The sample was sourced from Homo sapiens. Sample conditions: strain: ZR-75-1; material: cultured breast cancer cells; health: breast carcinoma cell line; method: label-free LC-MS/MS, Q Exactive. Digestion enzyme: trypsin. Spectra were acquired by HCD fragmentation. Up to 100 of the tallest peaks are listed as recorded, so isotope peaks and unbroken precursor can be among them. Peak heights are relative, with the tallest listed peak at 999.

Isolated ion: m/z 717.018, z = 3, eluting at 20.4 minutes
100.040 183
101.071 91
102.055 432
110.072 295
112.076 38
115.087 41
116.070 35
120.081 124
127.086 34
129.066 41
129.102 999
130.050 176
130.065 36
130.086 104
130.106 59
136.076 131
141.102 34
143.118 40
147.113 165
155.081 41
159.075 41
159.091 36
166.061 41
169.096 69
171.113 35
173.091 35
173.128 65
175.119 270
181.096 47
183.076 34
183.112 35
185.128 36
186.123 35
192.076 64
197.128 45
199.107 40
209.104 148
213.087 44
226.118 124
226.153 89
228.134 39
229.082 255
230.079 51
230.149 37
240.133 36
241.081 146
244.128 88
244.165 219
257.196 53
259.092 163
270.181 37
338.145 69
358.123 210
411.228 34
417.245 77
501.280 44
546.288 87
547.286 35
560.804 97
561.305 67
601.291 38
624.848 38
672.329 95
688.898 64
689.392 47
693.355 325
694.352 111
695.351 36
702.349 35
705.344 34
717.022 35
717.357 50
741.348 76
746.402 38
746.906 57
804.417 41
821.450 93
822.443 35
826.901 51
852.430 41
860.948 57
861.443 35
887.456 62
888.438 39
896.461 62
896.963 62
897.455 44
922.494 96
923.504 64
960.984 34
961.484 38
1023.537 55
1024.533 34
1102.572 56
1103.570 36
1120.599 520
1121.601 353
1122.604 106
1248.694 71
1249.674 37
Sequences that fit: {"[+42.0106]-GEEANDDKKPTTKFELER": "firm"}
Theoretical neutral mass: 2148.0335 Da
Bond coverage: 15 of 17
Protein match: Polyribonucleotide 5'-hydroxyl-kinase Clp1 (CLP1, Q92989)
Residues: 2-19
Species: Homo sapiens
Neutral mass: 2148.032 Da
Peak annotations:
m/z 175.119: y(1)
m/z 417.245: y(3)
m/z 546.288: y(4)
m/z 693.355: y(5)
m/z 821.450: y(6)
m/z 411.228: y(6) 2+
m/z 922.494: y(7)
m/z 1023.537: y(8)
m/z 1120.599: y(9)
m/z 560.804: y(9) 2+
m/z 1248.694: y(10)
m/z 624.848: y(10) 2+
m/z 688.898: y(11) 2+
m/z 746.402: y(12) 2+
m/z 860.948: y(14) 2+
m/z 896.461: y(15) 2+
m/z 960.984: y(16) 2+
m/z 100.040: b(1)
m/z 229.082: b(2)
m/z 358.123: b(3)
m/z 804.417: y(6)-NH3
m/z 852.430: y(14)-NH3 2+
m/z 887.456: y(15)-H2O 2+
m/z 717.022: precursor 3+
m/z 102.055: imm E
m/z 120.081: imm F
m/z 547.286: y(4) isotope
m/z 561.305: y(9) 2+ isotope
m/z 694.352: y(5) isotope
m/z 695.351: y(5) 2nd isotope
m/z 717.357: precursor 3+ isotope
m/z 746.906: y(12) 2+ isotope
m/z 861.443: y(14) 2+ isotope
m/z 896.963: y(15) 2+ isotope
m/z 923.504: y(7) isotope
m/z 961.484: y(16) 2+ isotope
m/z 1024.533: y(8) isotope
m/z 1121.601: y(9) isotope
m/z 1122.604: y(9) 2nd isotope